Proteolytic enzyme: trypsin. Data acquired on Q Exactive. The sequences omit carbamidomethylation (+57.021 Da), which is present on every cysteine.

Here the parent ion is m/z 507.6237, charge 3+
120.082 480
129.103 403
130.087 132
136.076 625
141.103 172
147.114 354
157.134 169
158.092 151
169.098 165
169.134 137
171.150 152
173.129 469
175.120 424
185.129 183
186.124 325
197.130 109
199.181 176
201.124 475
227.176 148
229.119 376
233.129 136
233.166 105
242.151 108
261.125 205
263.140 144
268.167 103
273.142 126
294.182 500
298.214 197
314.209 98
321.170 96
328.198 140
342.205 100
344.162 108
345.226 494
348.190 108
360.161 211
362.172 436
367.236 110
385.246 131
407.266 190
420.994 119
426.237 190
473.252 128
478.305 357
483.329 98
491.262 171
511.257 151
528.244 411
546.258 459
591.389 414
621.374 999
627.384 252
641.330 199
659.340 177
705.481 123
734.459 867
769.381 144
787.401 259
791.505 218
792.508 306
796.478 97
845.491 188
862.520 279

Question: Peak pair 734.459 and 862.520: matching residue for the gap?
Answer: Observed 128.061, residue mass 128.059, matched to glutamine (Q).

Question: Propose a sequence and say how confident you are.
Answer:
- PYTPSIQLLYGLR (prob. 99%)

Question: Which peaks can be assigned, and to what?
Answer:
ion	m/z
imm Y	136.076
y1-NH3	158.092
internal-SI-CO	173.129
y1	175.120
internal-LL-CO	199.181
internal-SI	201.124
internal-LL	227.176
a2	233.129
internal-IQ	242.151
b2	261.125
y3-NH3	328.198
b3-H2O	344.162
y3	345.226
b3	362.172
internal-PSIQ	426.237
y4-NH3	491.262
b5-H2O	528.244
b5	546.258
y5	621.374
b6-H2O	641.330
b6	659.340
y6	734.459
b7	787.401
y7-NH3	845.491
y7	862.520

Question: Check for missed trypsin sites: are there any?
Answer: Zero missed sites.